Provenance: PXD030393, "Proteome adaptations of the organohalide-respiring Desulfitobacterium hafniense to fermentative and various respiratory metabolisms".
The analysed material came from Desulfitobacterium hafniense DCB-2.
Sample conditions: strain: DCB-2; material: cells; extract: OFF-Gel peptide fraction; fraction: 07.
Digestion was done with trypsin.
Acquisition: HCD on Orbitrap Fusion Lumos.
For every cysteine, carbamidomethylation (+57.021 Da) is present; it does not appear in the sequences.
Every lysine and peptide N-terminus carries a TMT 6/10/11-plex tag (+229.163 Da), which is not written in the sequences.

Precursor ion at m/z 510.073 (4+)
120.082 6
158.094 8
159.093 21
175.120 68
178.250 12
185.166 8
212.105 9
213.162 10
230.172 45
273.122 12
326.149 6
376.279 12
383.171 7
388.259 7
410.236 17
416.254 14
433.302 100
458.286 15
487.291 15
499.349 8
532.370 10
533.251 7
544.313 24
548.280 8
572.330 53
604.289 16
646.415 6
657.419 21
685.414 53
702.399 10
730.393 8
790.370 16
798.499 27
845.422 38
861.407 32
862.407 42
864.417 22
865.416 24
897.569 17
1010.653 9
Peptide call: IDNIIVLIGPNNVGK, 99%
Share of listed intensity explained: 45%
Backbone bonds with an ion: 10 of 14
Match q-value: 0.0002
Protein match: ATP-dependent endonuclease of the OLD family-like protein (Dhaf_4449, B8FVQ2)
Residues: 23-37
Species: Desulfitobacterium hafniense
Measured neutral mass: 2036.263 Da
Residues the ladder does not order: I1-D2, I8-N11
Peaks accounted for:
- cleaved tag, 230.172
- internal-PNN, 326.149
- y1, 376.279
- internal-GPNN, 383.171
- y2, 433.302
- b2, 458.286
- y3, 532.370
- b3, 572.330
- y4, 646.415
- a4, 657.419
- b4, 685.414
- b5, 798.499
- b6, 897.569
- b7, 1010.653